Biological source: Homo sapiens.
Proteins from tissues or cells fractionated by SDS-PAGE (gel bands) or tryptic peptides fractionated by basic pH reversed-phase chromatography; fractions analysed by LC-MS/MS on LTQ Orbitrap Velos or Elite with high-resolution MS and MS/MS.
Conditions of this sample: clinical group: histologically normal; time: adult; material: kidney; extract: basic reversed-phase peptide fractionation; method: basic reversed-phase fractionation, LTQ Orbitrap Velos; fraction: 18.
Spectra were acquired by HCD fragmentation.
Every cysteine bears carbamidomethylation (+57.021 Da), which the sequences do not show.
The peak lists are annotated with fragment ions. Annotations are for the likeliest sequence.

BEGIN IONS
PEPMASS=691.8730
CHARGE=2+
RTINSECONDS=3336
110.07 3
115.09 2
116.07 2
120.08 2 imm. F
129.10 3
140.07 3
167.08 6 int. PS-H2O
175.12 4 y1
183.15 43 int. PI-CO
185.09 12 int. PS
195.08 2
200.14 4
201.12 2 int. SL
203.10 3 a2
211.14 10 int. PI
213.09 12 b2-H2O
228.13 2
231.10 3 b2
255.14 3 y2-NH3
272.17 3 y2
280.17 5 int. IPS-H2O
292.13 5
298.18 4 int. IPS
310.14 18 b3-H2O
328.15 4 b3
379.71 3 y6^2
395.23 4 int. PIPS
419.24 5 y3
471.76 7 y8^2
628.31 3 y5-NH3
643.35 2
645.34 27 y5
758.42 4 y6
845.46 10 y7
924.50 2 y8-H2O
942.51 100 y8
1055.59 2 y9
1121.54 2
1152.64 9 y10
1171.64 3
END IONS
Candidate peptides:
1) ETPIPSLPEFPR, probability 99%
Modified residues: none; Formula: C64H99N15O19; Error: +5.3 ppm; Protein: Tensin-1 (TNS1, Q9HBL0); Location: 812-823; Measured neutral mass: 1381.731 Da; Residues whose order the peaks leave open: E1-T2, P8-E9